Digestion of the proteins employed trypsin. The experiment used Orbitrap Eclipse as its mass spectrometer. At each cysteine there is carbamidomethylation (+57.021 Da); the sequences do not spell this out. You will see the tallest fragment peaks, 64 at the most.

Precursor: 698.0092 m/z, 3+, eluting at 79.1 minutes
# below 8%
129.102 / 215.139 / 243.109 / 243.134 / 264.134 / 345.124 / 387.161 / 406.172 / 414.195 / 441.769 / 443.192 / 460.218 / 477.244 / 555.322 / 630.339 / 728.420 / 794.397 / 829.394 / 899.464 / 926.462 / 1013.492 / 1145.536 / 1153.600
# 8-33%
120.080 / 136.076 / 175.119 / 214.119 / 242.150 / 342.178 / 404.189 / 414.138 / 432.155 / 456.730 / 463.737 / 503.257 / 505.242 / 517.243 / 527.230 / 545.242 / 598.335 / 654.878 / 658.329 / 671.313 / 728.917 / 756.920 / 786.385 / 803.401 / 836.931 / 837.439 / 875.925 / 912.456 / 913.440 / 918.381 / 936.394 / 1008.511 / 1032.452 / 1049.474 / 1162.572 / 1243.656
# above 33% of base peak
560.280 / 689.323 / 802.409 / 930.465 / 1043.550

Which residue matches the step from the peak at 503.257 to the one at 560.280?
The gap is 57.023, which matches glycine (G), residue mass 57.021.

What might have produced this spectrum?
VNQYPSCSLLQLEGVNDR
Confidence: confident

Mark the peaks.
136.076: Imm-Y
175.119: y(1)
214.119: b(2)
215.139: internal-LE-CO
242.150: internal-LQ
243.109: internal-NQ
243.134: internal-LE
342.178: b(3)
345.124: internal-PSC
387.161: y(3)-NH3
404.189: y(3)
406.172: internal-NQY
432.155: internal-PSCS
456.730: y(8)-H2O²⁺
477.244: a(4)
503.257: y(4)
505.242: b(4)
545.242: internal-PSCSL
560.280: y(5)
658.329: internal-PSCSLL
671.313: b(6)-H2O
689.323: b(6)
794.397: y(14)²⁺
802.409: y(7)
875.925: y(15)²⁺
912.456: y(8)-H2O
913.440: y(8)-NH3
918.381: b(8)-H2O
930.465: y(8)
936.394: b(8)
1032.452: b(9)-NH3
1043.550: y(9)
1049.474: b(9)
1145.536: b(10)-NH3
1243.656: y(11)

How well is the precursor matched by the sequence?
The error is +0.1 ppm, given a calculated m/z of 698.0091.